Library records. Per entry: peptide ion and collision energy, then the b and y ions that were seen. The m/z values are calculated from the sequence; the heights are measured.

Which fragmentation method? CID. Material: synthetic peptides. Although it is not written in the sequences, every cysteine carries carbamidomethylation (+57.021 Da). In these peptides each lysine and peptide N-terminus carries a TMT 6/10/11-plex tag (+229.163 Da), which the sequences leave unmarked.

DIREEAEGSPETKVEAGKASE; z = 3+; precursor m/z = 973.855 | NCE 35
345.197 8 b1
688.911 8 y9 2+
720.409 17 y5
721.852 8 b11 2+
739.435 50 y10 2+
772.375 8 b12 2+
791.446 42 y6
852.483 33 y12 2+
872.468 50 b5
895.999 33 y13 2+
920.489 33 y7
924.509 100 y14 2+
951.004 25 b13 2+
1000.539 17 b14 2+
1019.557 25 y8
1024.549 42 y16 2+
1065.060 42 b15 2+
1072.547 25 b7
1089.071 17 y17 2+
1100.578 17 b16 2+
1129.569 8 b8
1153.592 17 y18 2+
1216.601 8 b9
1288.184 33 y20 2+
1442.696 8 b11

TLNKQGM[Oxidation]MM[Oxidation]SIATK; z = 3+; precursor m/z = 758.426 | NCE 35
376.276 50 y1
477.323 50 y2
513.780 50 y7 2+
522.334 33 b5 2+
548.361 100 y3
550.845 17 b6 2+
624.363 50 b7 2+
661.445 33 y4
689.883 50 b8 2+
748.477 67 y5
806.917 33 b10 2+
863.459 67 b11 2+
895.512 17 y6
898.977 33 b12 2+
915.603 33 b4
949.501 17 b13 2+
972.030 33 y13 2+
1026.552 67 y7
1358.668 17 y10

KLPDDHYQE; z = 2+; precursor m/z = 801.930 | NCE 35
439.182 3 y3
456.800 14 b4 2+
514.313 61 b5 2+
576.241 33 y4
582.843 38 b6 2+
587.428 20 b1
664.374 72 b7 2+
691.268 19 y5
700.512 21 b2
728.403 100 b8 2+
903.348 14 y7
912.592 43 b4
1016.432 7 y8
1027.619 77 b5
1164.678 8 b6
1327.741 4 b7

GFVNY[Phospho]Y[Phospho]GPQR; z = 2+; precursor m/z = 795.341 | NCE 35
287.192 36 b1
303.178 4 y2
400.230 37 y3
434.260 100 b2
457.252 32 y4
472.159 3 y6 2+
529.181 2 y7 2+
533.328 83 b3
578.715 3 y8 2+
647.371 55 b4
652.249 13 y9 2+
700.281 34 y5
890.401 36 b5
943.311 38 y6
1057.354 84 y7
1133.431 45 b6
1156.422 69 y8
1190.452 69 b7
1287.505 10 b8
1303.491 24 y9
1415.564 79 b9